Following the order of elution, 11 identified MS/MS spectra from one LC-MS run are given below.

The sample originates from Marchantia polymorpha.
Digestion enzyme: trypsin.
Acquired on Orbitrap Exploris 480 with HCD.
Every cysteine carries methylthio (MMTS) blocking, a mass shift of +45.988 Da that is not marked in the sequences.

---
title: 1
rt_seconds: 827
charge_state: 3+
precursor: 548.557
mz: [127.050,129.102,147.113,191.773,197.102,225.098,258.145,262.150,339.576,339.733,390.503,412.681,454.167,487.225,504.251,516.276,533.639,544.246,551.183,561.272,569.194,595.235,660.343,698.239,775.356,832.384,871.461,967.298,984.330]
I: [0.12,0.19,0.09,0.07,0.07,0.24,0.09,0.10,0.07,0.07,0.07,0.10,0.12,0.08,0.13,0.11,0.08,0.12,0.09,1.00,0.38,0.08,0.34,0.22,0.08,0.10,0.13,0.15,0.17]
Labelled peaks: 262.150 = y2 +SR, 504.251 = y4 +NQ, 561.272 = y5 +G, 660.343 = y6 +V, 832.384 = y8 +GD, 225.098 = b2 +HS, 454.167 = b4 +DN, 569.194 = b5 +D, 698.239 = b6 +E, 984.330 = b9 +NGD, 487.225 = y4-NH3, 544.246 = y5-NH3, 551.183 = b5-H2O, 967.298 = b9-NH3, 197.102 = a2
Assignment: HSDNDENGDVGNQSR
Estimated confidence: 99%
Explained intensity: 71%; Protein match: dynamin GTPase (AXG93_1838s1110, A0A176WGT2)

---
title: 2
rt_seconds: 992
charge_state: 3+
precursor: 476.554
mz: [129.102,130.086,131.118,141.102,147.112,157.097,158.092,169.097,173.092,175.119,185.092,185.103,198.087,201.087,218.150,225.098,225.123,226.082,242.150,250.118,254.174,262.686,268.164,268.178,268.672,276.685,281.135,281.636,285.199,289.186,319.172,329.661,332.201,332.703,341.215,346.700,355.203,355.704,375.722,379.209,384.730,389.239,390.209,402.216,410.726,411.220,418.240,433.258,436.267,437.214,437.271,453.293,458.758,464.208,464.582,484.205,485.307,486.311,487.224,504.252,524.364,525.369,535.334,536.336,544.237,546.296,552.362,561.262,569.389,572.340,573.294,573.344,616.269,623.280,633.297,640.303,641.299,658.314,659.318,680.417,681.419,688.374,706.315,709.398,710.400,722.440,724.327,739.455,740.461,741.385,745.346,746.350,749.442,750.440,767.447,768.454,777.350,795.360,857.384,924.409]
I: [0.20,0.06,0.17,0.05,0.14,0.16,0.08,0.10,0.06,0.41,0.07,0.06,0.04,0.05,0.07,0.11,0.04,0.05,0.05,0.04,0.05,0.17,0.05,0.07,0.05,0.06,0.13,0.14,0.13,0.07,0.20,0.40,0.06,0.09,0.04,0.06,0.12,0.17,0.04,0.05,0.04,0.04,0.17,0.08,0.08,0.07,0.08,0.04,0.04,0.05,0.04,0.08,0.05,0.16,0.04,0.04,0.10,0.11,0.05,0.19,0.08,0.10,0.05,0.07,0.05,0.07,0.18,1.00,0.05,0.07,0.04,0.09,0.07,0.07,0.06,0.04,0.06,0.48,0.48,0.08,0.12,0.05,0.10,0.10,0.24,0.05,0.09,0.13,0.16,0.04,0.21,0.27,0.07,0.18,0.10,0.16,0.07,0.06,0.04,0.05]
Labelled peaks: 175.119 = y1 +R, 319.172 = y3 +GS, 390.209 = y4 +A, 504.252 = y5 +N, 633.297 = y6 +E, 201.087 = b2 +AE, 437.214 = b4 +VH, 623.280 = b6 +GE, 724.327 = b7 +T, 795.360 = b8 +A, 924.409 = b9 +E, 158.092 = y1-NH3, 487.224 = y5-NH3, 616.269 = y6-NH3, 706.315 = b7-H2O, 777.350 = b8-H2O, 173.092 = a2
Assignment: AEVHGETAENAGSR
Estimated confidence: 99%
Explained intensity: 16%
Further peaks fit a co-eluting peptide: KRPAVQSPPSSDR/3 at m/z 475.59, with 453.293 = b4, 464.208 = y4, 552.362 = b5, 561.262 = y5, 658.314 = y6, 680.417 = b6, 745.346 = y7, 767.447 = b7

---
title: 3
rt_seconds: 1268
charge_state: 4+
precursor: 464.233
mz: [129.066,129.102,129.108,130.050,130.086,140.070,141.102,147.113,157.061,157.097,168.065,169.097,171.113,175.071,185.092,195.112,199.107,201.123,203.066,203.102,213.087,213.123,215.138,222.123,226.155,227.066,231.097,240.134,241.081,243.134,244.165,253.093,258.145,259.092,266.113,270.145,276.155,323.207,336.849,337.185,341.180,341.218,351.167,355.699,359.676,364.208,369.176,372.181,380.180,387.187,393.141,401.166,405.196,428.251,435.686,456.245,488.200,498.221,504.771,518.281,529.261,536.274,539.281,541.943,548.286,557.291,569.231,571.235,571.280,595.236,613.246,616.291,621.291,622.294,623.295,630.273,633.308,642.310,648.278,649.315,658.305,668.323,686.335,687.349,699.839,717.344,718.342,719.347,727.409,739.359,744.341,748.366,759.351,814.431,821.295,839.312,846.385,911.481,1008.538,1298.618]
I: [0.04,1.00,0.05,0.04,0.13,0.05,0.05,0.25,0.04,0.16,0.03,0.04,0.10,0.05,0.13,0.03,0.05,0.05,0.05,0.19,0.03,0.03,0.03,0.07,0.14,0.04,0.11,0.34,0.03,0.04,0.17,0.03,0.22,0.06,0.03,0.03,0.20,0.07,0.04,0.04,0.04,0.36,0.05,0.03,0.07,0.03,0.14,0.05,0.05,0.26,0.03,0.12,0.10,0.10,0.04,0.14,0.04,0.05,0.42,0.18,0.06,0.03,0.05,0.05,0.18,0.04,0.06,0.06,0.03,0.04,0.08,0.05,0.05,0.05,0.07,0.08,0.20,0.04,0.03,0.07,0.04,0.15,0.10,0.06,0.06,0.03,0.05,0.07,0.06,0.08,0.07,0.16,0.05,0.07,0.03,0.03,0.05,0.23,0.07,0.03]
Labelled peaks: 147.113 = y1 +K, 244.165 = y2 +P, 341.218 = y3 +P, 171.113 = y3 2+, 428.251 = y4 +S, 686.335 = y6 +EE, 814.431 = y7 +K, 911.481 = y8 +P, 1008.538 = y9 +P, 504.771 = y9 2+, 336.849 = y9 3+, 548.286 = y10 2+ +S, 699.839 = y13 2+ +TSD, 748.366 = y14 2+ +P, 541.943 = y15 3+ +K, 231.097 = b2 +TE, 456.245 = b4 +KP, 557.291 = b5 +T, 759.351 = b7 +SD, 380.180 = b7 2+, 846.385 = b8 +S, 649.315 = b12 2+, 129.102 = y1-H2O, 130.086 = y1-NH3, 226.155 = y2-H2O, 323.207 = y3-H2O, 668.323 = y6-H2O, 739.359 = y14-H2O 2+, 213.087 = b2-H2O, 341.180 = b3-H2O, 539.281 = b5-H2O, 270.145 = b5-H2O 2+, 203.102 = a2, 369.176 = int(KEE-H2O), 387.187 = int(KEE), 401.166 = int(PTSD), 488.200 = int(PTSDS), 337.185 = y9 3+ isotope
Assignment: TEKPTSDSPPKEESPPK
Estimated confidence: 99%
Explained intensity: 57%; Protein match: Remorin C-terminal domain-containing protein (AXG93_4332s1040, A0A176W2E2)

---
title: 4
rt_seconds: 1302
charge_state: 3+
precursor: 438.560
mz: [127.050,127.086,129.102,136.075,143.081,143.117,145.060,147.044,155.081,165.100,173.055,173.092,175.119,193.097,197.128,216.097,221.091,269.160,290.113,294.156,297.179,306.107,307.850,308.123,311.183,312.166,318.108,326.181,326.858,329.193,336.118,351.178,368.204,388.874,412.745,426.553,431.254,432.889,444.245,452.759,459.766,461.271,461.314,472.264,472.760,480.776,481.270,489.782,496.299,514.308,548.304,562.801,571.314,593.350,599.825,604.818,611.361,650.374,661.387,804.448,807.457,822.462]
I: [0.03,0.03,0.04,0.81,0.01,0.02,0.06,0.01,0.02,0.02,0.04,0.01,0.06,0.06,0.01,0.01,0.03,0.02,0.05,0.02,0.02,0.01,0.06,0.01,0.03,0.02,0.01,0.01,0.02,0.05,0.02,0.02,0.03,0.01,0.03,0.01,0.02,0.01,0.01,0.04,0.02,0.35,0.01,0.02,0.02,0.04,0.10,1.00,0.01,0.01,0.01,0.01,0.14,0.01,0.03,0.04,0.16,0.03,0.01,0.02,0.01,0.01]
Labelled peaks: 175.119 = y1 +R, 329.193 = y3 +PG, 165.100 = y3 2+, 514.308 = y5 +GK, 611.361 = y6 +P, 412.745 = y8 2+ +GR, 461.271 = y9 2+ +P, 489.782 = y10 2+ +G, 326.858 = y10 3+, 571.314 = y11 2+ +Y, 599.825 = y12 2+ +G, 173.055 = b2 +DG, 336.118 = b3 +Y, 311.183 = y3-H2O, 312.166 = y3-NH3, 807.457 = y8-NH3, 452.759 = y9-NH3 2+, 481.270 = y10-NH3 2+, 562.801 = y11-NH3 2+, 318.108 = b3-H2O, 145.060 = a2, 308.123 = a3, 432.889 = p-NH3 3+, 127.086 = int(GP-CO), 155.081 = int(GP), 193.097 = int(GY-CO), 221.091 = int(GY), 368.204 = int(GPGR), 593.350 = int(PGRPGK), 136.075 = Imm-Y
Assignment: DGYGPGRPGKPGR
Estimated confidence: 99%
Explained intensity: 83%

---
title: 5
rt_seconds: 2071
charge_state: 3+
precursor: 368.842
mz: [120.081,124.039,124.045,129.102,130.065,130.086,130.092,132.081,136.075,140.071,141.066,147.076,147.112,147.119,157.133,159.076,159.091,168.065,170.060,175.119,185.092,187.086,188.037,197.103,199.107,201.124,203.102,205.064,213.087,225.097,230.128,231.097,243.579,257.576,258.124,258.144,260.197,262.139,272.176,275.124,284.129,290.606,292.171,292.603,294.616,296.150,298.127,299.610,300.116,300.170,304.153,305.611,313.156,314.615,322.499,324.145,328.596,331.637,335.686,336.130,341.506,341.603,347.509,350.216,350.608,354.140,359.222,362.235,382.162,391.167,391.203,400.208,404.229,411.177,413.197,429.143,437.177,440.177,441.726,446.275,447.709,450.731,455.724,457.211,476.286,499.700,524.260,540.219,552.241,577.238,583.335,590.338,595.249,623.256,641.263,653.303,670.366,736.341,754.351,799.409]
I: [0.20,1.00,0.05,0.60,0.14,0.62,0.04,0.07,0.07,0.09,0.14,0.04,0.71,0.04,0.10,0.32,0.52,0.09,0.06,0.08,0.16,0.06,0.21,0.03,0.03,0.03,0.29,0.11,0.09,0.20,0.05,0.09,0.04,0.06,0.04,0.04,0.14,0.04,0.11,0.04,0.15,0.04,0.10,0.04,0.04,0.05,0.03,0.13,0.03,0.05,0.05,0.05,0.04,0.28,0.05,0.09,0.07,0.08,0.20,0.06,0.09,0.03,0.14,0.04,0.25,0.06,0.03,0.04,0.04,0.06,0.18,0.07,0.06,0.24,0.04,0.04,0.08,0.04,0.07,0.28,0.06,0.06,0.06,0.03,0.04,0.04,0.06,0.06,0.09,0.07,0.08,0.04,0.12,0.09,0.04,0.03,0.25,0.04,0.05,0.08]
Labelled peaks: 147.112 = y1 +K, 260.197 = y2 +L, 446.275 = y3 +W, 583.335 = y4 +H, 292.171 = y4 2+, 670.366 = y5 +S, 335.686 = y5 2+, 799.409 = y6 +E, 400.208 = y6 2+, 450.731 = y7 2+ +T, 205.064 = b2 +GM(+15.99), 129.102 = y1-H2O, 130.086 = y1-NH3, 391.203 = y6-H2O 2+, 441.726 = y7-H2O 2+, 141.066 = b2-CH4SO, 595.249 = b6-CH4SO, 347.509 = p-CH4SO 3+, 336.130 = int(ESH-H2O), 354.140 = int(ESH), 411.177 = int(SHW), 524.260 = int(SHWL), 540.219 = int(ESHW), 159.091 = Imm-W
Assignment: GM(+15.99)TESHWLK
Estimated confidence: 99%
Explained intensity: 42%; Protein match: Metallo-beta-lactamase domain-containing protein (AXG93_3960s1260, A0A176VJW4)

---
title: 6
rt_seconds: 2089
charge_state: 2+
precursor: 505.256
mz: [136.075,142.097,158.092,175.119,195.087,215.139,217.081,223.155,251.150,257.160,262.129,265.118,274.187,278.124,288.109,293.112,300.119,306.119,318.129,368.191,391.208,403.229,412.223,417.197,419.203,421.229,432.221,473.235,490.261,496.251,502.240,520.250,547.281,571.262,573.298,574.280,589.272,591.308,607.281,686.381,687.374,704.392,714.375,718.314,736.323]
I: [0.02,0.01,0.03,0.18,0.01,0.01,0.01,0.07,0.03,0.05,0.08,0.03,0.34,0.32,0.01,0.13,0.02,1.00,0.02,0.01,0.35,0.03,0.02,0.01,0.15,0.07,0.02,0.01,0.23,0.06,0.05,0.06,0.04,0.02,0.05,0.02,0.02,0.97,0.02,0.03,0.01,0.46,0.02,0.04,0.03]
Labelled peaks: 175.119 = y1 +R, 274.187 = y2 +V, 403.229 = y3 +E, 490.261 = y4 +S, 591.308 = y5 +T, 704.392 = y6 +I, 421.229 = y7 2+ +H, 306.119 = b3 +(-17.03)-QGH, 419.203 = b4 +I, 520.250 = b5 +T, 607.281 = b6 +S, 736.323 = b7 +E, 158.092 = y1-NH3, 257.160 = y2-NH3, 473.235 = y4-NH3, 573.298 = y5-H2O, 574.280 = y5-NH3, 686.381 = y6-H2O, 412.223 = y7-H2O 2+, 288.109 = b3-H2O, 502.240 = b5-H2O, 589.272 = b6-H2O, 718.314 = b7-H2O, 278.124 = a3, 391.208 = a4, 496.251 = p-H2O 2+, 195.087 = int(GH), 215.139 = int(IT), 217.081 = int(SE), 223.155 = int(HI-CO), 251.150 = int(HI), 300.119 = int(TSE-H2O), 318.129 = int(TSE), 417.197 = int(TSEV)
Assignment: (-17.03)-QGHITSEVR
Estimated confidence: 99%
Explained intensity: 92%

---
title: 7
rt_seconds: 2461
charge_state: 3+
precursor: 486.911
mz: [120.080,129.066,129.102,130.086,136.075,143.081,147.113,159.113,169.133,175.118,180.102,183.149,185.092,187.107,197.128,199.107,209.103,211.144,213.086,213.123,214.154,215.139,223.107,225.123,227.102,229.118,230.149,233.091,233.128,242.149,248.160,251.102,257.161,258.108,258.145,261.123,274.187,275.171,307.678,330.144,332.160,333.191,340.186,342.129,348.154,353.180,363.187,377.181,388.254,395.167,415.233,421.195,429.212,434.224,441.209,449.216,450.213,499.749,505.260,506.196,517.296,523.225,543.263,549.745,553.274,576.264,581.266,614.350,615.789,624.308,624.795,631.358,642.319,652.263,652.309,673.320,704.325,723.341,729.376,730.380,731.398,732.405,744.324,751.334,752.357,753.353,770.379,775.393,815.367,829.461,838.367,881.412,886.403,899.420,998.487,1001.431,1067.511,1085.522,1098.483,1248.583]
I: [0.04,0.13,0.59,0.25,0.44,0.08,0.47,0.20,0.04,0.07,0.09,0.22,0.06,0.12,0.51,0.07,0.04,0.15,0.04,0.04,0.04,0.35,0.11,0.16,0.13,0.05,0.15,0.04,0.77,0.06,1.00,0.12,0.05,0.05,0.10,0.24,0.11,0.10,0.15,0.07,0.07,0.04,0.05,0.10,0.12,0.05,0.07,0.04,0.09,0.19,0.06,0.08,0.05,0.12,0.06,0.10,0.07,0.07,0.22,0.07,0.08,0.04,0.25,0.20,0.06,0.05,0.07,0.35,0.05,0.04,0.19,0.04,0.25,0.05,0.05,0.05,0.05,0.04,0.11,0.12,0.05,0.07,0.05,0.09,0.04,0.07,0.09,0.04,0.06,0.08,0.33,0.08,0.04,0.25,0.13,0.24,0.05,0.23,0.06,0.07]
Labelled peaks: 147.113 = y1 +K, 248.160 = y2 +T, 363.187 = y3 +D, 434.224 = y4 +A, 505.260 = y5 +A, 642.319 = y6 +H, 770.379 = y7 +Q, 899.420 = y8 +E, 450.213 = y8 2+, 998.487 = y9 +V, 499.749 = y9 2+, 1085.522 = y10 +S, 543.263 = y10 2+, 1248.583 = y11 +Y, 624.795 = y11 2+, 673.320 = y12 2+ +P, 449.216 = y12 3+, 211.144 = b2 +LP, 129.102 = y1-H2O, 130.086 = y1-NH3, 230.149 = y2-H2O, 209.103 = y4-NH3 2+, 624.308 = y6-H2O, 753.353 = y7-NH3, 377.181 = y7-NH3 2+, 881.412 = y8-H2O, 441.209 = y8-H2O 2+, 1067.511 = y10-H2O, 615.789 = y11-H2O 2+, 183.149 = a2, 258.108 = int(AAD), 330.144 = int(PYS-H2O), 348.154 = int(PYS), 395.167 = int(EQH), 576.264 = int(PYSVE), 704.325 = int(PYSVEQ), 136.075 = Imm-Y
Assignment: LPYSVEQHAADTK
Estimated confidence: 99%
Explained intensity: 47%

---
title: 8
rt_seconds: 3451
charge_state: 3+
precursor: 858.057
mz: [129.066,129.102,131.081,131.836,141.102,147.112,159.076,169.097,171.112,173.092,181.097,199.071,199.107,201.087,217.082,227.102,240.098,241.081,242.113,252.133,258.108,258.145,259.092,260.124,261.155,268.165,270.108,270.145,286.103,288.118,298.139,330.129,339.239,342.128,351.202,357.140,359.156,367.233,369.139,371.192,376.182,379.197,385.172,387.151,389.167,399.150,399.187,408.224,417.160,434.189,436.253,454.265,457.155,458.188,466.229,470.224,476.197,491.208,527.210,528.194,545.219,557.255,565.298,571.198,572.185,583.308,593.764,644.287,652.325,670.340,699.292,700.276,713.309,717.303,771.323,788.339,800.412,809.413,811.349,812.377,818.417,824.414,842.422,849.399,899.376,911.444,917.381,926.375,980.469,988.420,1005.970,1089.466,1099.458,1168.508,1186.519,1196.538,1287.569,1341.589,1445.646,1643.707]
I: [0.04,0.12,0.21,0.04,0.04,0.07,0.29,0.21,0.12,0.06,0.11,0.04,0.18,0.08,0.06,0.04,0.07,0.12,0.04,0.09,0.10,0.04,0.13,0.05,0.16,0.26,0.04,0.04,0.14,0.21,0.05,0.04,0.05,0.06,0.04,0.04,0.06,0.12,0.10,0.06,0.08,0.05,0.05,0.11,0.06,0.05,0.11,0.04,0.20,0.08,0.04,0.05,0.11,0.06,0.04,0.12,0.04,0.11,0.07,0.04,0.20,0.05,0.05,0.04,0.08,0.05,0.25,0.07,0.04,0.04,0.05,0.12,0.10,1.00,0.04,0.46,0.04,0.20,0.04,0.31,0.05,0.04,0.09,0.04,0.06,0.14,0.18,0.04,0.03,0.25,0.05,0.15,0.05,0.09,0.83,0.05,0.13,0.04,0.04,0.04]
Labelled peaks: 147.112 = y1 +K, 261.155 = y2 +N, 131.081 = y2 2+, 376.182 = y3 +D, 491.208 = y4 +D, 717.303 = y6 +PE, 359.156 = y6 2+, 788.339 = y7 +A, 917.381 = y8 +E, 988.420 = y9 +A, 1089.466 = y10 +T, 1186.519 = y11 +P, 593.764 = y11 2+, 1287.569 = y12 +T, 644.287 = y12 2+, 1445.646 = y14 +SA, 159.076 = b2 +SA, 288.118 = b3 +E, 417.160 = b4 +E, 545.219 = b5 +Q, 713.309 = b7 +PA, 812.377 = b8 +V, 911.444 = b9 +V, 129.102 = y1-H2O, 699.292 = y6-H2O, 700.276 = y6-NH3, 899.376 = y8-H2O, 1168.508 = y11-H2O, 1341.589 = y13-NH3, 1643.707 = y16-H2O, 270.108 = b3-H2O, 399.150 = b4-H2O, 527.210 = b5-H2O, 528.194 = b5-NH3, 980.469 = b10-H2O, 1196.538 = b12-H2O, 260.124 = a3, 389.167 = a4, 141.102 = int(PA-CO), 169.097 = int(PA), 171.112 = int(AV), 173.092 = int(AT), 181.097 = int(TP-H2O), 199.071 = int(SE-H2O), 199.107 = int(TP), 201.087 = int(AE), 217.082 = int(SE), 227.102 = int(PE), 240.098 = int(EQ-H2O), 241.081 = int(EE-H2O), 252.133 = int(ATP-H2O), 258.108 = int(EQ), 259.092 = int(EE), 268.165 = int(PAV), 270.145 = int(ATP), 298.139 = int(EAP), 330.129 = int(AEE), 342.128 = int(PED), 367.233 = int(PAVV), 369.139 = int(EEQ-H2O), 371.192 = int(ATPT), 387.151 = int(EEQ), 399.187 = int(PTAE), 454.265 = int(PAVVS), 457.155 = int(PEDD), 458.188 = int(AEEQ), 470.224 = int(PTAEA), 571.198 = int(PEDDN), 583.308 = int(PAVVSE)
Assignment: SAEEQPAVVSESATPTAEAPEDDNK
Estimated confidence: 99%
Explained intensity: 85%; Protein match: Uncharacterized protein (MARPO_0081s0068, A0A2R6WKH0)

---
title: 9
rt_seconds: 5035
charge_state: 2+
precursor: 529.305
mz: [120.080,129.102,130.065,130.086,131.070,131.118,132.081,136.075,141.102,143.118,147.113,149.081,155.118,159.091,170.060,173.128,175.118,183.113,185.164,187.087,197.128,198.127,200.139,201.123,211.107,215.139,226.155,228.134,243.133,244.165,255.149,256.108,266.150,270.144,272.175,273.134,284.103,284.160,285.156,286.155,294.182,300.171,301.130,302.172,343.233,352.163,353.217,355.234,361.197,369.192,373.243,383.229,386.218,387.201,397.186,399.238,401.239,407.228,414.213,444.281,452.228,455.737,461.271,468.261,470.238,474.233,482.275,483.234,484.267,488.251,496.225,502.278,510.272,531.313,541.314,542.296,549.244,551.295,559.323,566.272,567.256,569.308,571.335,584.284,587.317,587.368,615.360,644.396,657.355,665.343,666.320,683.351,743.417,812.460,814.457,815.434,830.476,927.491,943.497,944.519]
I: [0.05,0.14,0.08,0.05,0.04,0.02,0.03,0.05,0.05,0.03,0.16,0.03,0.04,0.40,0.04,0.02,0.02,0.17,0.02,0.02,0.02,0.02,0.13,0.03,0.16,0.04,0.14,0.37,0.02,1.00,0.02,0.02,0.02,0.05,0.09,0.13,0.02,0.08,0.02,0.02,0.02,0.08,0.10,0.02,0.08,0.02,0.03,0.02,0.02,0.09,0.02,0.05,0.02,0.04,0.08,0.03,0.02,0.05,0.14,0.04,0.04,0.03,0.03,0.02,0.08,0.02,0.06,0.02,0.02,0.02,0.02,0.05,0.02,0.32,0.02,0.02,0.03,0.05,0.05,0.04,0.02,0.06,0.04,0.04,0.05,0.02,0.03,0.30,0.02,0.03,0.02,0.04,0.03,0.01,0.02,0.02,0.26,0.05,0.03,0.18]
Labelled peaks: 147.113 = y1 +K, 244.165 = y2 +P, 343.233 = y3 +V, 444.281 = y4 +T, 531.313 = y5 +S, 644.396 = y6 +L, 830.476 = y7 +W, 944.519 = y8 +N, 228.134 = b2 +IN, 414.213 = b3 +W, 129.102 = y1-H2O, 130.086 = y1-NH3, 226.155 = y2-H2O, 812.460 = y7-H2O, 407.228 = y7-NH3 2+, 927.491 = y8-NH3, 211.107 = b2-NH3, 397.186 = b3-NH3, 510.272 = b4-NH3, 200.139 = a2, 386.218 = a3, 173.128 = int(LS-CO), 183.113 = int(LS-H2O), 197.128 = int(VP), 201.123 = int(LS), 272.175 = int(WL-CO), 273.134 = int(NW-CO), 284.160 = int(LST-H2O), 300.171 = int(WL), 301.130 = int(NW), 302.172 = int(LST), 369.192 = int(WLS-H2O), 387.201 = int(WLS), 401.239 = int(LSTV), 488.251 = int(WLST), 159.091 = Imm-W
Assignment: INWLSTVPK
Estimated confidence: 99%
Explained intensity: 71%
Further peaks fit a co-eluting peptide: RFPTLQAELAAAATK/3 at m/z 529.97, with 461.271 = y5, 502.278 = b4, 615.360 = b5, 743.417 = b6, 814.457 = b7, 943.497 = b8

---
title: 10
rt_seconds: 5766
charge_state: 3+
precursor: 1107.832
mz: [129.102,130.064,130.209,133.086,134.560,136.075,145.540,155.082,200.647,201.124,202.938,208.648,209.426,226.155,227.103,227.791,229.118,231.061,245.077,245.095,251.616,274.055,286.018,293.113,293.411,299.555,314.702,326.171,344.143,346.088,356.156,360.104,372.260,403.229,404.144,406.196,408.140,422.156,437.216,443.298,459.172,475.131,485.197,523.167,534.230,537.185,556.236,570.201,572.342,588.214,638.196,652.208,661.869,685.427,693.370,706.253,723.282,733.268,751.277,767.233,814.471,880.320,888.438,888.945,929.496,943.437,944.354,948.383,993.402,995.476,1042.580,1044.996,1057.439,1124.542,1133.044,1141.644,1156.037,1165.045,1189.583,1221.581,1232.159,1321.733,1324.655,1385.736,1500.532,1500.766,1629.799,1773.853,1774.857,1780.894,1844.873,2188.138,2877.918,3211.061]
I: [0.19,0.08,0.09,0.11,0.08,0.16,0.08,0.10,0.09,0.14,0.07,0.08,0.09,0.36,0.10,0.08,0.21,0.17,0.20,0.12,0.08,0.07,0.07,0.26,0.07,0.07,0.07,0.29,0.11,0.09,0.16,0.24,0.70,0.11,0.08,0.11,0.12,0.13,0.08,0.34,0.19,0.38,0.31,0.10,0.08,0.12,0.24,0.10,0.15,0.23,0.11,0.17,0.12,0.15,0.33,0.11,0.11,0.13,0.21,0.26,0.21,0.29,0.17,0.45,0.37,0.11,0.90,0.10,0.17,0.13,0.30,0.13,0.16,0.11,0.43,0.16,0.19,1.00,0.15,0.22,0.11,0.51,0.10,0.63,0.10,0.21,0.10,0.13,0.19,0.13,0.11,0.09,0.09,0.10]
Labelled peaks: 372.260 = y3 +PKK, 443.298 = y4 +A, 572.342 = y5 +E, 685.427 = y6 +L, 814.471 = y7 +E, 929.496 = y8 +D, 1042.580 = y9 +I, 1141.644 = y10 +V, 1385.736 = y12 +PM(+15.99), 693.370 = y12 2+, 1500.766 = y13 +D, 1629.799 = y14 +E, 1773.853 = y16 +GS, 1844.873 = y17 +A, 1165.045 = y22 2+, 1221.581 = y23 2+ +L, 229.118 = b2 +LD, 344.143 = b3 +D, 459.172 = b4 +D, 588.214 = b5 +E, 751.277 = b6 +Y, 880.320 = b7 +E, 993.402 = b8 +L, 129.102 = y1-H2O, 1321.733 = y12-CH4SO, 1780.894 = y17-CH4SO, 1133.044 = y22-CH4SO 2+, 1156.037 = y22-H2O 2+, 1189.583 = y23-CH4SO 2+, 570.201 = b5-H2O, 733.268 = b6-H2O, 201.124 = a2, 723.282 = a6, 155.082 = int(PG), 226.155 = int(PK), 231.061 = int(DD), 245.077 = int(DE), 245.095 = int(PM(+15.99)), 293.113 = int(EY), 346.088 = int(DDD), 356.156 = int(PGSN), 360.104 = int(DDE), 404.144 = int(EYE-H2O), 406.196 = int(YEL), 408.140 = int(DEY), 422.156 = int(EYE), 475.131 = int(DDDE), 485.197 = int(PGSNE), 523.167 = int(DDEY), 537.185 = int(DEYE), 556.236 = int(PGSNEA), 136.075 = Imm-Y, 1774.857 = y16 isotope
Assignment: LDDDEYELPGSNEAGSEDPM(+15.99)VIDELEAPKK
Estimated confidence: 99%
Explained intensity: 69%

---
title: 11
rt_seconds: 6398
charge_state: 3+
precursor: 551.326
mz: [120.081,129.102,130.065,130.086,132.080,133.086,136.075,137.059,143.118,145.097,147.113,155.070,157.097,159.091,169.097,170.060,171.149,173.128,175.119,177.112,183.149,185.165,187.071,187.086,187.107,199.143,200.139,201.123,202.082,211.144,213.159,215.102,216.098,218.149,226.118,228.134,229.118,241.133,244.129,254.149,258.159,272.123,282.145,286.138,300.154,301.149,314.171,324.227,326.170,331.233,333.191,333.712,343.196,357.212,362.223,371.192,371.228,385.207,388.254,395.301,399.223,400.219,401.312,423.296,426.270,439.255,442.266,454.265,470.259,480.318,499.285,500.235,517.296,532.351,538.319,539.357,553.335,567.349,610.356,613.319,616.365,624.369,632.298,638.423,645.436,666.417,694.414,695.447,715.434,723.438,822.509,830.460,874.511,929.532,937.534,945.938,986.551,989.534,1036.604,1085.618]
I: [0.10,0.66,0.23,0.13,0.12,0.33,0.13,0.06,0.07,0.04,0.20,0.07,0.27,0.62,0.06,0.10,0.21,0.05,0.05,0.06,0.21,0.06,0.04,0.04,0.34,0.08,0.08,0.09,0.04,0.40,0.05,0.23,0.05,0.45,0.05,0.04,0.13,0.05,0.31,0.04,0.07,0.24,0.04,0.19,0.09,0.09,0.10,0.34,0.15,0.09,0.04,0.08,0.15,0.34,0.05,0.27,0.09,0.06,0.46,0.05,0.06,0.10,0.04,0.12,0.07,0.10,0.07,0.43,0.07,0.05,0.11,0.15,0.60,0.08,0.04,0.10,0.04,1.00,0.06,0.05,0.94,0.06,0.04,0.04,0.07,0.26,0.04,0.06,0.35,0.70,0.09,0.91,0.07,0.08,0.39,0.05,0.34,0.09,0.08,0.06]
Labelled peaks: 147.113 = y1 +K, 218.149 = y2 +A, 331.233 = y3 +I, 388.254 = y4 +G, 517.296 = y5 +E, 616.365 = y6 +V, 715.434 = y7 +V, 830.460 = y8 +D, 929.532 = y9 +V, 986.551 = y10 +G, 1085.618 = y11 +V, 244.129 = b2 +KD, 454.265 = b4 +PI, 567.349 = b5 +I, 666.417 = b6 +V, 333.712 = b6 2+, 723.438 = b7 +G, 362.223 = b7 2+, 822.509 = b8 +V, 937.534 = b9 +D, 1036.604 = b10 +V, 129.102 = y1-H2O, 130.086 = y1-NH3, 200.139 = y2-H2O, 201.123 = y2-NH3, 371.228 = y4-NH3, 499.285 = y5-H2O, 226.118 = b2-H2O, 426.270 = a4, 539.357 = a5, 638.423 = a6, 695.447 = a7, 157.097 = int(VG), 171.149 = int(VV-CO), 183.149 = int(PI-CO), 185.165 = int(IV-CO), 187.071 = int(EG), 187.107 = int(VD-CO), 199.143 = int(VV), 211.144 = int(PI), 213.159 = int(IV), 215.102 = int(VD), 229.118 = int(VE), 272.123 = int(GVD), 282.145 = int(EGI-H2O), 286.138 = int(VEG), 300.154 = int(EGI), 314.171 = int(VDV), 324.227 = int(PII), 326.170 = int(DPI), 371.192 = int(VGVD), 385.207 = int(VVEG), 399.223 = int(VEGI), 423.296 = int(PIIV), 439.255 = int(DPII), 480.318 = int(PIIVG)
Assignment: KDPIIVGVDVVEGIAK
Estimated confidence: 99%
Explained intensity: 76%